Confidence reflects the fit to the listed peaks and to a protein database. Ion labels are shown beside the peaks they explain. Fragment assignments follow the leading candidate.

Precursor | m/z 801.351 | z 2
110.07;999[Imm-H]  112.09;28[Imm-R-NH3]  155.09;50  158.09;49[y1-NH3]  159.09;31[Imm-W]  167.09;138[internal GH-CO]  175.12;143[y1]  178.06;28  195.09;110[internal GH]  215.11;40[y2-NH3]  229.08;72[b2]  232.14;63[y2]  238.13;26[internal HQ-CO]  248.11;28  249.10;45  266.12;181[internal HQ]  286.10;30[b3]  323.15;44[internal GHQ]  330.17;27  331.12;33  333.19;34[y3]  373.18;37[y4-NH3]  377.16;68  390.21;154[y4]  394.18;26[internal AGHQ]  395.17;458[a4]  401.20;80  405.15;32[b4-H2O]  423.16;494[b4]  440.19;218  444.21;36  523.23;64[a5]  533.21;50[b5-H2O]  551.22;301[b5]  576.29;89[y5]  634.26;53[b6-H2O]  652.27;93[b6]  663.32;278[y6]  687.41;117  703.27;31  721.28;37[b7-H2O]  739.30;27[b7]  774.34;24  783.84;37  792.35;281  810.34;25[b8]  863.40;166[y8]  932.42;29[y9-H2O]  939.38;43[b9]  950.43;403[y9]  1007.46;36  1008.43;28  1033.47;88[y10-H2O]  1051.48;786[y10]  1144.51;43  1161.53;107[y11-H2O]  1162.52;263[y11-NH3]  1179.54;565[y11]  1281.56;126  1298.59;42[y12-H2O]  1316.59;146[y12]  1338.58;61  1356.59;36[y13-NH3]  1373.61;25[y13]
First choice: (+27.99)-EAGHQTSAESWGTGR (0.85)
Share of listed intensity explained: 83% | Cleavages seen: 13 of 14

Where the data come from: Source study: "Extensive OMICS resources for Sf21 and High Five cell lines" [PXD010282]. The study's record names Spodoptera frugiperda and Trichoplusia ni. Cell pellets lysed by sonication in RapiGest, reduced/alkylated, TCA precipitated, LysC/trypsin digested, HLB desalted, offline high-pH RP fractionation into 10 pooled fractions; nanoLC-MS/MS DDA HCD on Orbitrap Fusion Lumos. The enzyme used for digestion was trypsin. Fragment m/z values are singly charged equivalents where a charge could be assigned, and as recorded otherwise.